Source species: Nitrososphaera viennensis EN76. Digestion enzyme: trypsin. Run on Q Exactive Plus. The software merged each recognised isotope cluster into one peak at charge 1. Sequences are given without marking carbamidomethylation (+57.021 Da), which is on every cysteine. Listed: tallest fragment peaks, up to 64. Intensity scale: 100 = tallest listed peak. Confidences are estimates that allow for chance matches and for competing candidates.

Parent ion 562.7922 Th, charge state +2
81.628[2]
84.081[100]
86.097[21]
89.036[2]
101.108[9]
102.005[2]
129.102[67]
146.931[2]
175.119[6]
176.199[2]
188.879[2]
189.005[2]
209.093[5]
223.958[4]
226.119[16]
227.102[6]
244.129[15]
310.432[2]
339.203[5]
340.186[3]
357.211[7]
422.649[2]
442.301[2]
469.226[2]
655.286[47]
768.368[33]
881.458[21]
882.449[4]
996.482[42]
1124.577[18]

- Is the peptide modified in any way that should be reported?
  The answer is no.

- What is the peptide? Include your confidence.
  KDILGEYMR (0.99)

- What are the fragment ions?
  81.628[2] ?
84.081[100] imm. K-NH3
86.097[21] imm. L/I
89.036[2] ?
101.108[9] a1
102.005[2] ?
129.102[67] ?
146.931[2] ?
175.119[6] y1
176.199[2] ?
188.879[2] ?
189.005[2] ?
209.093[5] ?
223.958[4] ?
226.119[16] b2-H2O
227.102[6] b2-NH3
244.129[15] b2
310.432[2] ?
339.203[5] b3-H2O
340.186[3] b3-NH3
357.211[7] b3
422.649[2] ?
442.301[2] ?
469.226[2] y3
655.286[47] y5
768.368[33] y6
881.458[21] y7
882.449[4] ?
996.482[42] y8
1124.577[18] parent